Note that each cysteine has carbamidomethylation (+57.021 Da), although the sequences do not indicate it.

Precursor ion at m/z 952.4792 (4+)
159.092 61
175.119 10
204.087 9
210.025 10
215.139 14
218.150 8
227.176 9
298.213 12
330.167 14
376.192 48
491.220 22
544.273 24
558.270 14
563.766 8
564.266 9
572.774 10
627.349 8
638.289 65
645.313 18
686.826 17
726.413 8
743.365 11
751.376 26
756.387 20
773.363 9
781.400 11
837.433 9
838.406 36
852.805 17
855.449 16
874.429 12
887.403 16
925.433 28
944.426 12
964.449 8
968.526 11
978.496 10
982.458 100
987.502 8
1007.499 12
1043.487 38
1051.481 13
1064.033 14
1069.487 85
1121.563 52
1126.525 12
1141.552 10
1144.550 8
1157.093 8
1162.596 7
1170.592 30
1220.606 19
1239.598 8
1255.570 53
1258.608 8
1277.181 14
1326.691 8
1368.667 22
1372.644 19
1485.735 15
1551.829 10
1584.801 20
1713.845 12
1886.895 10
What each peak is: 159.092 Imm-W, 175.119 y1+, 215.139 int TL, 330.167 int TLD, 376.192 y3+, 491.220 y4+, 558.270 b5+, 563.766 b12-H2O++, 564.266 b12-NH3++, 572.774 b12++, 638.289 y5+, 686.826 b14++, 743.365 b15++, 751.376 y6+, 773.363 b8+, 838.406 y7+, 887.403 b9+, 925.433 y8+, 944.426 b10+, 964.449 y9-H2O+, 982.458 y9+, 1007.499 b20++, 1043.487 b11+, 1051.481 y10-H2O+, 1064.033 b21++, 1069.487 y10+, 1126.525 b12-H2O+, 1144.550 b12+, 1170.592 b23++, 1239.598 b13-H2O+, 1255.570 y11+, 1368.667 y12+, 1372.644 b14+, 1485.735 b15+, 1584.801 b16+, 1713.845 b17+
Sequence: SGIYHSGANGVTLDLVEGDKINVVLWSGSSIFDNSR (firm)
Modified residues: none | Monoisotopic mass: 3805.8911 Da | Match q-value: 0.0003 | Stretches of unproven order: S1-H5, S6-A8, L13-D14, G18-K20, N22-V23, N34-S35

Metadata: organism=Salmo salar. Sample details: material: blood plasma. Digestion: trypsin. The instrument was Q Exactive.